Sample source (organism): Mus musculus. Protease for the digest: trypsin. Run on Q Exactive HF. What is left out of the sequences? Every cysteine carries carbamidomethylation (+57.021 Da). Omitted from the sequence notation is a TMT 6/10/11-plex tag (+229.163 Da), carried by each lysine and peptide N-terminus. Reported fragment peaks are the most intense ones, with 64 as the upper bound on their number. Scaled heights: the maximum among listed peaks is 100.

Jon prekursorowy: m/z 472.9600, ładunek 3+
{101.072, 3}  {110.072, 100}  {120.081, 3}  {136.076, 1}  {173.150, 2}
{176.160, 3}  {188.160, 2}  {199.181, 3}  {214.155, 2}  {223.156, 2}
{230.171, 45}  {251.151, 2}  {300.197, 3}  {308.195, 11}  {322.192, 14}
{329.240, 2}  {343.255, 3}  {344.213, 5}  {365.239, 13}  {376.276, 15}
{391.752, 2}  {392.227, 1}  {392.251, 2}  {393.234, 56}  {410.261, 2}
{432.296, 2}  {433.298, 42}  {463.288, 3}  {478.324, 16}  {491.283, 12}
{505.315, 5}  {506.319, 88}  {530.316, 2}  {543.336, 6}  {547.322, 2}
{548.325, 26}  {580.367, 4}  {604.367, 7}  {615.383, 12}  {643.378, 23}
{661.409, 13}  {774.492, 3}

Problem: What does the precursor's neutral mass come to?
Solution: By the relation M = (m/z − 1.00728) × 3, M is 1415.858 Da.

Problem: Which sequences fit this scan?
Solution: YLHLLDGK
Probability correct: 99%

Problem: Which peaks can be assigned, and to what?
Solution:
y1	376.28
y2	433.30
y3	548.33
y4	661.41
y5	774.49
b1	393.23
b2	506.32
b3	643.38
b3++	322.19
y3-H2O	530.32
a1	365.24
a2	478.32
a3	615.38
internal LH-CO	223.16
internal LH	251.15
immonium H	110.07
immonium Y	136.08
intact tag	230.17

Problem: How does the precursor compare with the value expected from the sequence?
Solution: The theoretical value, m/z 472.9587, yields a relative error of +2.8 ppm.

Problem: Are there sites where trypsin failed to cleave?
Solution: None were missed.

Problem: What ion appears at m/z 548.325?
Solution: m/z 548.325 is y3: the last 3 residues (DGK), charge 1+.